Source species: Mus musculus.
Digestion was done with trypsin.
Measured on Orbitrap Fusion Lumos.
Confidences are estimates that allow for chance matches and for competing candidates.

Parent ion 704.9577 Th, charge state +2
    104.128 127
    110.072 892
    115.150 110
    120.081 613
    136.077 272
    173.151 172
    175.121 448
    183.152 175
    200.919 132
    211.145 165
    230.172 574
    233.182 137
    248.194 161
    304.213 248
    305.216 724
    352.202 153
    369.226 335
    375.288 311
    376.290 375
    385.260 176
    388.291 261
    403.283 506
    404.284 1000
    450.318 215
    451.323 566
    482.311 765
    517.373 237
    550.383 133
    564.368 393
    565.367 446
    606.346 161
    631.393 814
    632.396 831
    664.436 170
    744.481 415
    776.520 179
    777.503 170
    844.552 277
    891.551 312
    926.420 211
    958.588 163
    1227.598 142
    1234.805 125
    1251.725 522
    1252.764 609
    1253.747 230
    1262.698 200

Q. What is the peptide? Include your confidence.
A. (tmtpro)-VIDLVNK(tmtpro), secure, 98%

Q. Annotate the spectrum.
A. y(1) = 451.32, y(2) = 565.37, y(3) = 664.44, b(1) = 404.28, b(2) = 517.37, b(3) = 632.40, b(5) = 844.55, b(6) = 958.59, a(1) = 376.29, intact tag = 305.22

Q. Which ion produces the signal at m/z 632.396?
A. The ion b(3) accounts for m/z 632.396: the first 3 residues (VID), charge 1+.